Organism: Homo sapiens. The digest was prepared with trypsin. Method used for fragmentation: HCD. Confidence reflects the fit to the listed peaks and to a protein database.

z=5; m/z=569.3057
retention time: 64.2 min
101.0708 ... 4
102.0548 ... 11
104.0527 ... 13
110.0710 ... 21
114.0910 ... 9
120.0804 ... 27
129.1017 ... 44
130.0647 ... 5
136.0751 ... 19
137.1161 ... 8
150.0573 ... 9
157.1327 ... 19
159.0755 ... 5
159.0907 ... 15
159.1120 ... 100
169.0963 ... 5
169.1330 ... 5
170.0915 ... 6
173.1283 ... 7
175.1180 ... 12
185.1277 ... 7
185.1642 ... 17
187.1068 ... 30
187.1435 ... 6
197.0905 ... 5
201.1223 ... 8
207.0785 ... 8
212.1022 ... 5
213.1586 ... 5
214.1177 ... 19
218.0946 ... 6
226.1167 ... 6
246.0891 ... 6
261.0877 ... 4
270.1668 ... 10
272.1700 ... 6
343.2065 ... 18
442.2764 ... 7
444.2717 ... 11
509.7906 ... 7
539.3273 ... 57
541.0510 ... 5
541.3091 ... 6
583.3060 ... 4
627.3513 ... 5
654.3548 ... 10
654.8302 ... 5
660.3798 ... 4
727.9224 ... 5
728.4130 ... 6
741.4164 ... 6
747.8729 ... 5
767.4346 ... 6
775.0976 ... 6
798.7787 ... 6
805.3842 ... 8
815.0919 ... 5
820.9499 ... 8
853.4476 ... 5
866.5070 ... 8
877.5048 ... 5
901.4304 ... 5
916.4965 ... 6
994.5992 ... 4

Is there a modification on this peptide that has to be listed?
No, none to report.

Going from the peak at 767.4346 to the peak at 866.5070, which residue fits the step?
Gap 99.0724: valine (V), residue mass 99.0684.

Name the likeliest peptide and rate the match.
1. SVVNMEWDKIWAFNKKVIDPVAPR - confident

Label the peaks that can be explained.
102.0548: E immonium; 104.0527: M immonium; 120.0804: F immonium; 159.0907: W immonium; 159.1120: a2; 169.0963: b2-H2O; 175.1180: y1; 185.1642: int(VI-CO); 187.1068: b2; 213.1586: int(VI); 214.1177: int(VN); 218.0946: int(NM-CO); 246.0891: int(NM); 261.0877: int(ME); 270.1668: y5^2; 272.1700: y2; 343.2065: y3; 442.2764: y4; 539.3273: y5; 654.3548: y6; 727.9224: y13^2; 728.4130: y18^3; 767.4346: y7; 815.0919: y20^3; 866.5070: y8; 877.5048: y15^2; 994.5992: y9

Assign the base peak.
At m/z 159.1120 the ion is a2, which denotes the first 2 residues (SV), charge 1+, minus CO.

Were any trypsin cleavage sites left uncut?
Yes, 3; the enzyme did not cut after K9, K15 and K16.